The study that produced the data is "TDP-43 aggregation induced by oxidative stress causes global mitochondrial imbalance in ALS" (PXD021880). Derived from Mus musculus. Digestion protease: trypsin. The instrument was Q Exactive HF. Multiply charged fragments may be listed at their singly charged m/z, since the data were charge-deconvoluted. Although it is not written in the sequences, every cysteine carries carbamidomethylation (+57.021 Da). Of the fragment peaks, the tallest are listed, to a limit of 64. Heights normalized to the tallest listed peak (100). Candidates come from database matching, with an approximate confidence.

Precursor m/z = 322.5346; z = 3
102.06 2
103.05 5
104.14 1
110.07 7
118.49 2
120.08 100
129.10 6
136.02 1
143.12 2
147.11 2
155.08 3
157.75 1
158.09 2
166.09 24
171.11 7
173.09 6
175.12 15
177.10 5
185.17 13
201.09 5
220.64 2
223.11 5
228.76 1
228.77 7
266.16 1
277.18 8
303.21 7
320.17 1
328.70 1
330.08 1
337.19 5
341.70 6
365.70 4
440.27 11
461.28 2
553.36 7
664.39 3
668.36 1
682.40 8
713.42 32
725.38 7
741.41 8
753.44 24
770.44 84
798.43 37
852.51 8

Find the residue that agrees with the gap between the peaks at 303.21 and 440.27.
Spacing 137.06 -> histidine (H), residue mass 137.06.

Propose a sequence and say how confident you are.
LVAELHKR (0.99)

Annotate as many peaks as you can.
753.44 y6; 175.12 y1; 185.17 a2; 440.27 y3; 852.51 y7; 682.40 y5; 277.18 y4 2+; 553.36 y4; 110.07 imm H; 303.21 y2; 341.70 y5 2+; 664.39 y5-H2O; 220.64 y3 2+; 102.06 imm E; 158.09 y1-NH3

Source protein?
Dimethyladenosine transferase (Dimt1, Q9D0D4), residues 90 to 97.

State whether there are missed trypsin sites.
The enzyme failed to cut after K7, giving a count of 1.